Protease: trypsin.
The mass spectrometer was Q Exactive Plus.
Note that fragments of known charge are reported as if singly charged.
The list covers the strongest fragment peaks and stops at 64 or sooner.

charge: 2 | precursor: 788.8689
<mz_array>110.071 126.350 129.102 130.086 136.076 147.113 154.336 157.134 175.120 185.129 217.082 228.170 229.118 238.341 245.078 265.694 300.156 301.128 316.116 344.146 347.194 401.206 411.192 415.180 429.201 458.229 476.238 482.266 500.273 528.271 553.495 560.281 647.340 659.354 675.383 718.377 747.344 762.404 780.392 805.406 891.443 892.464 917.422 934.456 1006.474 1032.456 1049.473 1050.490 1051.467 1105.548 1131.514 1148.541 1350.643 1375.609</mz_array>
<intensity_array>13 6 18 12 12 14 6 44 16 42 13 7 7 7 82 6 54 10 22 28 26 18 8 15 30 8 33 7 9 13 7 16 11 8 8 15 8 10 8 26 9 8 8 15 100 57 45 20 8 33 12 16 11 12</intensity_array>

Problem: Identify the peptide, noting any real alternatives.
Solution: LADEVDESAK(+43.01)EAEK
Assignment confidence: high, 90%

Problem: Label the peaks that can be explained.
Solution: 129.102 = y1-H2O, 130.086 = y1-NH3, 147.113 = y1, 157.134 = a2, 185.129 = b2, 217.082 = internal ES, 229.118 = internal EV, 245.078 = internal DE, 300.156 = b3, 316.116 = internal ADE, 344.146 = internal DEV, 347.194 = y3, 401.206 = a4, 411.192 = b4-H2O, 429.201 = b4, 458.229 = y4-H2O, 476.238 = y4, 500.273 = a5, 528.271 = b5, 647.340 = y5, 718.377 = y6, 805.406 = y7, 917.422 = y8-NH3, 934.456 = y8, 1032.456 = y9-NH3, 1049.473 = y9, 1131.514 = y10-NH3, 1148.541 = y10, 1375.609 = y12-NH3

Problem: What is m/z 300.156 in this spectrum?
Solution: m/z 300.156, ion b3, the first 3 residues (LAD), charge 1+.

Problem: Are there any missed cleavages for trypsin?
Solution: No missed sites.

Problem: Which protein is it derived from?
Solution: Chaperone protein HtpG (htpG_1, A0A377M6L2), residues 369 to 382; the same sequence is also encoded elsewhere (other genes: 1).